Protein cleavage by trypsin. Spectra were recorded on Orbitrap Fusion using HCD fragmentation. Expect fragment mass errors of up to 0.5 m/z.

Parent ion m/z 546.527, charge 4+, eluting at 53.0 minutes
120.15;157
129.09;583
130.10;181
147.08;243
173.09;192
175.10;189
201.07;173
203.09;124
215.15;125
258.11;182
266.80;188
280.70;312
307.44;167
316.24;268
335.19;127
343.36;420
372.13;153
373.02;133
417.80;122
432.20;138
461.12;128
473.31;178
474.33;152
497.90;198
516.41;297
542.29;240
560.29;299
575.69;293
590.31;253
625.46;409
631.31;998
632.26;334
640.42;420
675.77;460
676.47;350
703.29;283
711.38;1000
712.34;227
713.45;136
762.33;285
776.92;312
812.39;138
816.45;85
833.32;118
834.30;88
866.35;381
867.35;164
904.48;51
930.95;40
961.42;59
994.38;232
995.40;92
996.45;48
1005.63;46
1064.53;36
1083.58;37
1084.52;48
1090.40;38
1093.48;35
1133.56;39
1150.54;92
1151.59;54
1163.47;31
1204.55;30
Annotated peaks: y1 147.08; y4 461.12; y5 590.31; y6 703.29; y7 866.35; y8 994.38; y8^2+ 497.90; y9 1093.48; y10 1150.54; y10^2+ 575.69; y11^2+ 640.42; y12^2+ 675.77; y13^2+ 711.38; y14^2+ 776.92; y15^2+ 812.39; b3 432.20; b4 560.29; b4^2+ 280.70; b5 631.31; b5^2+ 316.24; b6 762.33; b7 833.32; b8 904.48; b10 1090.40; y1-H2O 129.09; y2-NH3 201.07; y10-NH3 1133.56; F immonium 120.15; b5 isotope 632.26; y7 isotope 867.35; y8 isotope 995.40; y10 isotope 1151.59
ID: QRFQAMAAEGVKYLEENAK (0.98)
Formula: C95H151N27O30S; Calculated monoisotopic mass: 2182.0841 Da; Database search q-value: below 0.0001